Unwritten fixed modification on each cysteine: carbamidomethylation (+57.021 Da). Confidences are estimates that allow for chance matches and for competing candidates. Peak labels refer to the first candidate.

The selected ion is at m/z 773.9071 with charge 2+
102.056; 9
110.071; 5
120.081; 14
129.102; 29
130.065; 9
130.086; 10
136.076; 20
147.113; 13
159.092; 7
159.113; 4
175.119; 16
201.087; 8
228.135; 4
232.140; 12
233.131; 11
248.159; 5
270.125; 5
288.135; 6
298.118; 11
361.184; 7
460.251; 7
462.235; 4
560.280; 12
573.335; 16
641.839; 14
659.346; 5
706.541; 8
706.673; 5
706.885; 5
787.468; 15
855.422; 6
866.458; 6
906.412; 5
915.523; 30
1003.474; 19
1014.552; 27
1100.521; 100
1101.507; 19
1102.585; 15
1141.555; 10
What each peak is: {"Imm-E": 102.056, "a2": 159.113, "y1": 175.119, "y2": 232.140, "y3": 361.184, "y4": 460.251, "y5": 573.335, "y7": 787.468, "y8": 915.523}
Assignment: VSDGSSVQTILVEGR [almost certain, 99%]
Theoretical neutral mass: 1545.7999 Da
Precursor error: -0.1 ppm
Backbone bonds with an ion: 7 of 14
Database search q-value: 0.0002
Source protein: Abnormal spindle-like microcephaly-associated protein ASH domain-containing protein (Tb10.05.0270, Q388P3)
Measured neutral mass: 1545.800 Da

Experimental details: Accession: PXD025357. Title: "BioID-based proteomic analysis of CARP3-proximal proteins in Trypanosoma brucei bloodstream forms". The sample derives from Trypanosoma brucei. Experimental condition: material: cells; time: bloodstream form. Protease: trypsin. The data come from Q Exactive. Where isotope peaks gave a fragment's charge, it was converted to its singly charged m/z.